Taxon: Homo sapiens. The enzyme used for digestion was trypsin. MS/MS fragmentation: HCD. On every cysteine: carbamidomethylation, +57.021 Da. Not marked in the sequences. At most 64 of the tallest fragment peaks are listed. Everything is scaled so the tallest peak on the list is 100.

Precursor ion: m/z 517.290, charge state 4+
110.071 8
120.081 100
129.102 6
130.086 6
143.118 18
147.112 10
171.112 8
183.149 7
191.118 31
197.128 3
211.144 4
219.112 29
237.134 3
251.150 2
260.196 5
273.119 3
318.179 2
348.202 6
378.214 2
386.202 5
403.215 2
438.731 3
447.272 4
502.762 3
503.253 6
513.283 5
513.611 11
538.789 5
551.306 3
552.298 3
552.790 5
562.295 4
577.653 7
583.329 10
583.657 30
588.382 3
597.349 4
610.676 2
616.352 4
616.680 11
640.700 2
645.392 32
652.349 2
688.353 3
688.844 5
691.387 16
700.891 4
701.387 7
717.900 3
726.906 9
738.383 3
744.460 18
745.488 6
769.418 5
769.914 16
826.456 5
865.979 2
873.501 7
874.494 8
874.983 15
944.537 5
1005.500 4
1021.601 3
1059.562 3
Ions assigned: {"y1": 147.112, "y2": 260.196, "y6": 645.392, "y7": 744.460, "y8": 873.501, "y9": 944.537, "y10": 1059.562, "y13 2+": 701.387, "y14 2+": 769.914, "y14 3+": 513.611, "y15 2+": 826.456, "y15 3+": 551.306, "y16 2+": 874.983, "y16 3+": 583.657, "y17 3+": 616.680, "b2": 219.112, "b3": 318.179, "y1-H2O": 129.102, "y1-NH3": 130.086, "y16-H2O 2+": 865.979, "b10-H2O 2+": 552.790, "a2": 191.118, "AV-CO internal": 143.118, "AV internal": 171.112, "PL-CO internal": 183.149, "VP internal": 197.128, "PL internal": 211.144, "HV internal": 237.134, "LH internal": 251.150, "GTN internal": 273.119, "PLH internal": 348.202, "GTNL internal": 386.202, "VPLH internal": 447.272, "PLHVD internal": 562.295, "immonium H": 110.071, "immonium F": 120.081}
Best hit: FAVPLHVDKN[Deamidated]AEVGTNLIK - 80% / FAVPLHVDKNAEVGTNLIK via the M+1 peak - 10%
Protein: Beta,beta-carotene 15,15'-dioxygenase (BCO1, Q9HAY6); Organism: Homo sapiens; Measured neutral mass: 2065.131 Da